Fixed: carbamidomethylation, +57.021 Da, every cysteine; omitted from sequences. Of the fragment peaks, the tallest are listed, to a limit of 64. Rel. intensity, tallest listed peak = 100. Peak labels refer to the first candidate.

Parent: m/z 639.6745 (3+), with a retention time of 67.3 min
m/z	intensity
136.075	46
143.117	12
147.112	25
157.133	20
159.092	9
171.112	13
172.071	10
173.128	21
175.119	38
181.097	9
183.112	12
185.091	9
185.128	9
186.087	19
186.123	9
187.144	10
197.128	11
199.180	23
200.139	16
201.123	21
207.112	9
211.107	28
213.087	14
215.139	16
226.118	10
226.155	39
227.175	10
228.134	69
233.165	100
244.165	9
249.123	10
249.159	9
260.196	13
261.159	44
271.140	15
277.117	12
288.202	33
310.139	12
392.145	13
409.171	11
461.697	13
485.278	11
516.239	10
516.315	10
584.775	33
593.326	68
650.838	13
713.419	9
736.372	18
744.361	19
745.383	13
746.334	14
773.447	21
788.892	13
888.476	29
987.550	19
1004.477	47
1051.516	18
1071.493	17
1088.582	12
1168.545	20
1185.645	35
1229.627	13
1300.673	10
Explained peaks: 175.119 y1 +R; 288.202 y2 +I; 516.315 y4 +VE; 773.447 y6 +KE; 888.476 y7 +D; 987.550 y8 +V; 1088.582 y9 +T; 1185.645 y10 +P; 593.326 y10++; 1300.673 y11 +D; 650.838 y11++; 788.892 y13++ +FE; 228.134 b2 +VQ; 211.107 b2-NH3; 200.139 a2; 392.145 int(FED)
Candidates, best first: {"VQLFEDPTVDKEVEIR": "good"}
Modifications: none; Precursor mass error: +6.5 ppm; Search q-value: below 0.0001; Protein match: CDK-activating kinase assembly factor MAT1 (MNAT1, P51948); Location: 60-75; Protein's organism: Homo sapiens; Residues the ladder does not order: V1-Q2, F4-E5, K11-E12, V13-E14

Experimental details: The sample analysed here came from Homo sapiens. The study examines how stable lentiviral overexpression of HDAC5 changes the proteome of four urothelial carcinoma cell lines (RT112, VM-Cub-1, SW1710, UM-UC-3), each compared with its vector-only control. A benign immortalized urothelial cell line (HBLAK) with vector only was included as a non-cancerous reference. Experimental condition: strain: VM-CUB-1; material: cultured cells; genotype: empty vector control; health: urothelial carcinoma; medium: DMEM GlutaMAX with 10% fetal calf serum. Digestion of the proteins employed trypsin. These are HCD spectra acquired on Q Exactive.